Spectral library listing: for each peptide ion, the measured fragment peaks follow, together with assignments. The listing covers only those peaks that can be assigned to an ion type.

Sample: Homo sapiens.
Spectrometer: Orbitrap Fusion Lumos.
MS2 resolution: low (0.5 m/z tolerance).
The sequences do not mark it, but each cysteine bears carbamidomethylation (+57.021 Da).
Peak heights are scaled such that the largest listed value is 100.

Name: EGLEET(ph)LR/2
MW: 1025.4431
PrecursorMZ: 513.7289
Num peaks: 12
169.2 30 b2-H2O
175.2 43 y1
272.1 26 a3
282.3 14 b3-H2O
288.2 22 y2
371.2 33 y3-H3PO4
464.8 100 p-H3PO4^2
469.4 18 y3
500.4 61 y4-H3PO4
505.0 40 p-H2O^2
629.3 56 y5-H3PO4
727.3 13 y5
ID confidence: 99%

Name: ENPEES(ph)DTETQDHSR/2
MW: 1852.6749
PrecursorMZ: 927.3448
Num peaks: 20
175.2 11 y1
226.1 15 b2-H2O
227.2 21 b2-NH3
244.1 19 b2
262.2 14 y2
399.3 26 y3
514.4 14 y4
642.4 9 y5
644.0 21 y11-H3PO4^2
743.4 34 y6
748.0 37 b13-H3PO4^2
749.3 11 b6-NH3
756.8 100 y13-H3PO4^2
805.8 55 y13^2
872.5 10 y7
878.4 58 p-H3PO4^2
918.5 55 p-H2O^2
1088.6 12 y9
1157.6 15 y10-H3PO4
1286.5 12 y11-H3PO4
ID confidence: 99%

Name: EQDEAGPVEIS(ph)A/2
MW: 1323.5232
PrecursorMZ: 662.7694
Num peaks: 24
159.1 100 y2-H3PO4
239.2 9 y2-H2O
240.1 44 b2-H2O
257.0 41 y2
272.2 60 y3-H3PO4
355.2 53 b3-H2O
370.2 32 y3
373.2 14 b3
401.2 30 y4-H3PO4
484.3 28 b4-H2O
499.3 13 y4
555.2 15 b5-H2O
573.2 11 b5
597.5 54 y6-H3PO4
612.2 17 b6-H2O
613.8 21 p-H3PO4^2
630.2 16 b6
695.3 14 y6
725.4 24 y8-H3PO4
752.3 12 y7
808.5 11 b8-H2O
826.4 13 b8
955.6 20 b9
969.6 10 y10-H3PO4
ID confidence: 99%

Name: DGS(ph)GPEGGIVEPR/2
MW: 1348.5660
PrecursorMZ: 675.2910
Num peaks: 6
175.1 3 y1
401.2 4 y3
477.3 11 y9^2
617.5 15 y12^2
626.5 100 p-H3PO4^2
666.4 7 p-H2O^2
ID confidence: 95%

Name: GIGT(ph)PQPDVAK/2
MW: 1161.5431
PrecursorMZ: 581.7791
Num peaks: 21
129.1 6 y1-H2O
143.1 22 a2
147.1 7 y1
171.1 10 b2
218.2 5 y2
311.2 11 b4-H3PO4
317.3 3 y3
377.6 10 y7^2
447.8 29 y9-H3PO4^2
478.2 14 a5
529.3 18 y5
532.8 100 p-H3PO4^2
536.4 4 b6-H3PO4
657.3 2 y6
748.4 3 b8-H3PO4
754.5 22 y7
837.5 4 y8-H3PO4
847.5 3 b9-H3PO4
894.5 15 y9-H3PO4
918.6 3 b10-H3PO4
992.5 4 y9
ID confidence: 99%